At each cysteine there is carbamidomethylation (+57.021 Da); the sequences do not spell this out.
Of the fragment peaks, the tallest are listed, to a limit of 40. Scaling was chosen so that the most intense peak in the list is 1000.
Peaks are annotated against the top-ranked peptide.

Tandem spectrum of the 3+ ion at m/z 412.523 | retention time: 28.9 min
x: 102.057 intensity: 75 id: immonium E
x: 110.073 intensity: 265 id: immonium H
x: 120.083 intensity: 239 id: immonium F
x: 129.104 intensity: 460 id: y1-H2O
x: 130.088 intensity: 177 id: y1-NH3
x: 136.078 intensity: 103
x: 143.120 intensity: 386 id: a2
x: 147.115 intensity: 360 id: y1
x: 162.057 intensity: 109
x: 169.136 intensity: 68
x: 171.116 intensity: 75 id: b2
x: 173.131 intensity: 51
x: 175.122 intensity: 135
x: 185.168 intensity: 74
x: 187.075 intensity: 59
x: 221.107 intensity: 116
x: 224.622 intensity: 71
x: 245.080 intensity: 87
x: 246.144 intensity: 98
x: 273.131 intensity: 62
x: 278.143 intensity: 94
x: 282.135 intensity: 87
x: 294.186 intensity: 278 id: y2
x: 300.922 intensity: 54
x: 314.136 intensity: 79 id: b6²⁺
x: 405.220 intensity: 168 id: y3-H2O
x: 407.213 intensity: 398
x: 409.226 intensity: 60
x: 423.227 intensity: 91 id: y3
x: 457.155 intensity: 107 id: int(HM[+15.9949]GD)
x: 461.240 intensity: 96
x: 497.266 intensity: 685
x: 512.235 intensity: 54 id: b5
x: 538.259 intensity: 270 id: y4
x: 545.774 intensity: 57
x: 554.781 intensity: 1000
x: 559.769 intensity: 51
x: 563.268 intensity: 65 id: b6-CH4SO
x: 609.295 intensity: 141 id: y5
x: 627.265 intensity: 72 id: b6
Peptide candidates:
1. GIHM[+15.9949]GDADEFK (prob. 99%)
Calculated mass: 1234.5288 Da
Bonds covered: 7 of 10
Organism: Brochothrix thermosphacta
Neutral mass: 1234.547 Da

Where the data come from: Sample details: material: bacterial cells; medium: meat simulation medium; time: exponential growth phase. The proteins were cleaved with trypsin. Mass spectrometer: Q Exactive HF-X. Fragmentation method: HCD.